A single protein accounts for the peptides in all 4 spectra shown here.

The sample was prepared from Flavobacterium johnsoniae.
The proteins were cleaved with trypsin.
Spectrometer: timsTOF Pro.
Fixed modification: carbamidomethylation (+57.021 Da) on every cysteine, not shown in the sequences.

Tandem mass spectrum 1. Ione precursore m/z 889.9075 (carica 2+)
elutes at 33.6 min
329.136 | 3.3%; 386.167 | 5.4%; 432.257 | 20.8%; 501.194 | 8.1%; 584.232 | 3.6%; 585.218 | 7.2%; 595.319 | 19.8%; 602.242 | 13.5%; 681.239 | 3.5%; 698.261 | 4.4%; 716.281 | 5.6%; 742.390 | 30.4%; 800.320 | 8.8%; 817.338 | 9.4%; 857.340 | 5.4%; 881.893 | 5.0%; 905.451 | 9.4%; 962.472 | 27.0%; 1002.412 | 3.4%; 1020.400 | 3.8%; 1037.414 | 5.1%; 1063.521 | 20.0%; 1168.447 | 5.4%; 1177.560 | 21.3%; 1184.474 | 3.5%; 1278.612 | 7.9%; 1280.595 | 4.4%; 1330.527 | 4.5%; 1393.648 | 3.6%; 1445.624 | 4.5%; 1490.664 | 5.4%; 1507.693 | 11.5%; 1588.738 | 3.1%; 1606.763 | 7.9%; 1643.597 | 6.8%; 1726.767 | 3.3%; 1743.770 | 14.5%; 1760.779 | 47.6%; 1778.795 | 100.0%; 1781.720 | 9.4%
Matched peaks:
432.257	y4+
595.319	y5+ +Y
742.390	y6+ +F
905.451	y7+ +Y
962.472	y8+ +G
1063.521	y9+ +T
1177.560	y10+ +N
1278.612	y11+ +T
1393.648	y12+ +D
1507.693	y13+ +N
1606.763	y14+ +V
386.167	b4+
501.194	b5+ +D
602.242	b6+ +T
716.281	b7+ +N
817.338	b8+ +T
1037.414	b10+ +GY
1184.474	b11+ +F
1490.664	y13-NH3+
1588.738	y14-H2O+
584.232	b6-H2O+
585.218	b6-NH3+
1020.400	b10-NH3+
1330.527	b12-NH3+
1778.795	p+
Candidate: GDVNDTNTGYFYGSIR
ID confidence: 99%

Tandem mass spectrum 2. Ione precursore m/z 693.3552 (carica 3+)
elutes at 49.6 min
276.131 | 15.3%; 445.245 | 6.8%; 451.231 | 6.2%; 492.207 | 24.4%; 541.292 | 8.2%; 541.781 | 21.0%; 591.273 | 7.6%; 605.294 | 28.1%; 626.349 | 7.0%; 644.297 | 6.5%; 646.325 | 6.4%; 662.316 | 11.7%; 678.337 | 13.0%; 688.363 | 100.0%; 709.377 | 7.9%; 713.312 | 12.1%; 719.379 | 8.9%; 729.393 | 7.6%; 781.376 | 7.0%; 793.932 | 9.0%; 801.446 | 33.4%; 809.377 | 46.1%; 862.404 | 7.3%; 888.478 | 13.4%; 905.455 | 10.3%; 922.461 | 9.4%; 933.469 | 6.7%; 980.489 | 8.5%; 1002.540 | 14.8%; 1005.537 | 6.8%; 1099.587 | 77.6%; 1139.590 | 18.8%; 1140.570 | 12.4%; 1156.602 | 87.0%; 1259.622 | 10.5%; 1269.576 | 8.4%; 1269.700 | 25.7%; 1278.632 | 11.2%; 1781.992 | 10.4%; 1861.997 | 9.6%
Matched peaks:
688.363	y6+
801.446	y7+ +L
888.478	y8+ +S
1002.540	y9+ +N
1099.587	y10+ +P
1156.602	y11+ +G
1269.700	y12+ +I
793.932	y15++ +IGF
1861.997	y17+ +FQ
492.207	b4+
605.294	b5+ +I
662.316	b6+ +G
809.377	b7+ +F
922.461	b8+ +I
541.292	y10-H2O++
541.781	y10-NH3++
1139.590	y11-NH3+
626.349	y12-H2O++
980.489	y18-NH3++
644.297	b6-H2O+
905.455	b8-NH3+
1259.622	b12-H2O+
Candidate: TDFQIGFIGPNSLGENLQK
ID confidence: 99%

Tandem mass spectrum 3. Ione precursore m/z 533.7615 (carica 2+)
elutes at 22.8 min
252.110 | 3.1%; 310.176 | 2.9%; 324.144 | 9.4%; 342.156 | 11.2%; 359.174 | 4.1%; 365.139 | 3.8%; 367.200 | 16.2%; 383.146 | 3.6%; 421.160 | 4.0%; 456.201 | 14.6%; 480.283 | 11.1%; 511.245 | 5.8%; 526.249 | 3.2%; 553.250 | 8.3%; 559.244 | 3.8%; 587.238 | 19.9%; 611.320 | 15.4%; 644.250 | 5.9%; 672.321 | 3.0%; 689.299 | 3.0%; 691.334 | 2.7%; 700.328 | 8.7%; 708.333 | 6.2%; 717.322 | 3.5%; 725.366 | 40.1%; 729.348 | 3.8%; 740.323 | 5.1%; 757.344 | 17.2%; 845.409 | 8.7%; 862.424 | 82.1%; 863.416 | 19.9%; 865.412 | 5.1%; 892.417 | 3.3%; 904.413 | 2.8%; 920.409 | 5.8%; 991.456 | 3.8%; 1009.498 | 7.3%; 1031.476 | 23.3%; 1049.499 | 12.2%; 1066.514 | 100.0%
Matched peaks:
310.176	y2+ +YK
367.200	y3+ +G
480.283	y4+ +I
611.320	y5+ +M
725.366	y6+ +N
862.424	y7+ +H
1009.498	y8+ +F
342.156	b3+ +GFH
456.201	b4+ +N
587.238	b5+ +M
700.328	b6+ +I
757.344	b7+ +G
920.409	b8+ +Y
708.333	y6-NH3+
845.409	y7-NH3+
324.144	b3-H2O+
740.323	b7-NH3+
559.244	a5+
729.348	a7+
892.417	a8+
1066.514	p+
252.110	HN internal
359.174	NMI internal
Candidate: GFHNMIGYK
ID confidence: 99%

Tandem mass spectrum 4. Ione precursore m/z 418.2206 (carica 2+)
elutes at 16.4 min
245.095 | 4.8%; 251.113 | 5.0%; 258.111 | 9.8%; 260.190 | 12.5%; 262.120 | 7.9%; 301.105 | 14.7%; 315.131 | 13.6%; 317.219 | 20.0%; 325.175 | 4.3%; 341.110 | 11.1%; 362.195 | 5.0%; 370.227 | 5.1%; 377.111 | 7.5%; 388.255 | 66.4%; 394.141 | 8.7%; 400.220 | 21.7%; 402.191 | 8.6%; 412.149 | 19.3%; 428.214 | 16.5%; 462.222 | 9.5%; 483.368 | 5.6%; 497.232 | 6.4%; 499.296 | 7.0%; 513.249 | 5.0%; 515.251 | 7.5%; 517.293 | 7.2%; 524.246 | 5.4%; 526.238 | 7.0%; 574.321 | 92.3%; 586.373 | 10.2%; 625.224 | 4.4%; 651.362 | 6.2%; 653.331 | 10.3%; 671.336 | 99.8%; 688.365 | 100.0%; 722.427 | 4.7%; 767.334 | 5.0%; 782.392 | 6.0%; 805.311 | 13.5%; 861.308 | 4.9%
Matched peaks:
317.219	y3+ +GLK
388.255	y4+ +A
517.293	y5+ +E
574.321	y6+ +G
688.365	y7+ +N
262.120	b2+ +FN
499.296	y5-H2O+
671.336	y7-NH3+
245.095	b2-NH3+
258.111	GEA internal
315.131	GEAG internal
Candidate: FNGEAGLK
ID confidence: 99%

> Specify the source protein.
Lipid A deacylase LpxR family protein (SAMN05444388_111132, A0A1M5TH62).

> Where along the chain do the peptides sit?
TDFQIGFIGPNSLGENLQK (118-136), GFHNMIGYK (137-145), FNGEAGLK (270-277), GDVNDTNTGYFYGSIR (298-313).

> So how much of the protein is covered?
52 of 319 residues, which is 16%.